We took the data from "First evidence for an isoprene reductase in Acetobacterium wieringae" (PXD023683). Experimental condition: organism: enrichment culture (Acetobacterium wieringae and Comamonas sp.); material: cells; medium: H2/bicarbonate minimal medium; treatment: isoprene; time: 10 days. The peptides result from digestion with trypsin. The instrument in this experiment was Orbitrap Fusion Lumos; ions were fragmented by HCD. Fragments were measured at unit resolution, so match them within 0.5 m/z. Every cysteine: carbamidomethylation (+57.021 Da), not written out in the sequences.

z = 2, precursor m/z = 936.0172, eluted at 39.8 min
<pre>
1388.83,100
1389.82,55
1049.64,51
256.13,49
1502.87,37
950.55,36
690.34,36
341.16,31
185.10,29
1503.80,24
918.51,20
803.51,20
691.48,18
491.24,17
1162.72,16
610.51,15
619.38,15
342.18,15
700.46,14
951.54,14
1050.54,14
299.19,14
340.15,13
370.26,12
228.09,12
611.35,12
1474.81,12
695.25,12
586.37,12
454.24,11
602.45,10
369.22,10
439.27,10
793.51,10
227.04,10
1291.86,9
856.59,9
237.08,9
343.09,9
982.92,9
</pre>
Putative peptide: IAAINPEIVFIAQGSEAK
Confidence in the match: firm
PTMs: none
Calculated monoisotopic mass: 1870.0200 Da
Precursor error: -0.1 ppm
Observed mass: 1870.020 Da
Order not fixed by the main ion series: I1-A2, G14-K18
Fragment ions:
- b(2), 185.10
- a(3), 228.09
- b(3), 256.13
- b(4), 369.22
- y(5), 491.24
- y(6), 619.38
- y(7), 690.34
- y(13)^2, 695.25
- y(8), 803.51
- y(9), 950.55
- y(9) M+1, 951.54
- y(10), 1049.64
- y(10) M+1, 1050.54
- y(11), 1162.72
- y(12), 1291.86
- y(13), 1388.83
- y(13) M+1, 1389.82
- y(14), 1502.87
- y(14) M+1, 1503.80